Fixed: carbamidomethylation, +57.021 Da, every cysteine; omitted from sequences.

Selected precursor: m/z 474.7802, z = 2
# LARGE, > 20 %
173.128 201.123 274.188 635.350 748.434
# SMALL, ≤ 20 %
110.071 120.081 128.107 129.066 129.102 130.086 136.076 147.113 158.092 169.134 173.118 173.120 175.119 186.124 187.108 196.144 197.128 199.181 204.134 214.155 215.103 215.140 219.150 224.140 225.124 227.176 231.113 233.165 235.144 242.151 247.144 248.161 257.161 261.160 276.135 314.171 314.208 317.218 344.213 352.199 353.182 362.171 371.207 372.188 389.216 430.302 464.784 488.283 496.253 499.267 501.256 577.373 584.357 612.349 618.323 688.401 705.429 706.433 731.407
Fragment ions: 175.119 = y1 | 274.188 = y2 | 389.216 = y3 | 488.283 = y4 | 635.350 = y5 | 748.434 = y6 | 201.123 = b2 | 314.208 = b3 | 158.092 = y1-NH3 | 257.161 = y2-NH3 | 371.207 = y3-H2O | 372.188 = y3-NH3 | 618.323 = y5-NH3 | 731.407 = y6-NH3 | 173.128 = a2 | 187.108 = int. VD-CO | 199.181 = int. II-CO | 215.103 = int. VD | 219.150 = int. FV-CO | 227.176 = int. II | 233.165 = int. IF-CO | 247.144 = int. FV | 261.160 = int. IF | 314.171 = int. VDV | 362.171 = int. FVD | 120.081 = F immonium
What it could be:
1. SIIFVDVR	99%
Mods: none
Elemental formula: C44H73N11O12
Bonds covered: 6 of 7
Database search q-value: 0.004
Observed mass: 947.546 Da
Probably mixed in: QLQFLLGK (2+, m/z 473.79): 147.113 = y1 | 204.134 = y2 | 242.151 = b2 | 317.218 = y3 | 430.302 = y4 | 577.373 = y5 | 705.429 = y6

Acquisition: The proteins had been digested by trypsin. These are HCD spectra acquired on Orbitrap Exploris 480.